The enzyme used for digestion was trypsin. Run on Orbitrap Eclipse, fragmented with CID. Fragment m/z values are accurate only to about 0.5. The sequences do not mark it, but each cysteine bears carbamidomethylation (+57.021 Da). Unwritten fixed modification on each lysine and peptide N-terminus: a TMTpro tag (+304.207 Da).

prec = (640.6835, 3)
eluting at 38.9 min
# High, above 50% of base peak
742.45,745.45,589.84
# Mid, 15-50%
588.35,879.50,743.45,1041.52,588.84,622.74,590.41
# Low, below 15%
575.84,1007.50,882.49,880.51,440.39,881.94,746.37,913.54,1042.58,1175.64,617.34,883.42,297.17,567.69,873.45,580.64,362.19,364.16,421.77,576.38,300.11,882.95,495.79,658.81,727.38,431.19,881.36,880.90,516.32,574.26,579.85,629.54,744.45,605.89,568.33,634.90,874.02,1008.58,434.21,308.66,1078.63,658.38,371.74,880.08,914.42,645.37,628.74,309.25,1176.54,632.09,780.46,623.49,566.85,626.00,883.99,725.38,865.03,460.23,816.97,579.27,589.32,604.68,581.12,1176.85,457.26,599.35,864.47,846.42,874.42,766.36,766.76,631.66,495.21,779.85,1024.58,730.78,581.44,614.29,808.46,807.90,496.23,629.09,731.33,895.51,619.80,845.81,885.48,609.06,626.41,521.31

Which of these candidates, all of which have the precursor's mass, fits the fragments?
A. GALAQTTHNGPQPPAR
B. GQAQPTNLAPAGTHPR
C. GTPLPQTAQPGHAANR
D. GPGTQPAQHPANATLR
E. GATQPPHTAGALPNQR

Option D. Matching the b and y ions to the spectrum gives 13 for A, 5 for B, 8 for C, 24 for D and 6 for E.

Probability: 0.99
Ions assigned:
b1+: 362.19
y8++: 440.39
y4+: 460.23
b3+: 516.32
y5+: 574.26
y11++: 588.35
b9++: 589.84
b4-H2O+: 599.35
b4+: 617.34
y6+: 645.37
y7-NH3+: 725.38
b5-H2O+: 727.38
y7+: 742.45
y7+ isotope: 743.45
b5+: 745.45
b5+ isotope: 746.37
b14++: 816.97
b15++: 873.45
y8+: 879.50
b7+: 913.54
b7+ isotope: 914.42
y9+: 1007.50
y9+ isotope: 1008.58
b8+: 1041.52
b8+ isotope: 1042.58
y10+: 1078.63
y11+: 1175.64
y11+ isotope: 1176.54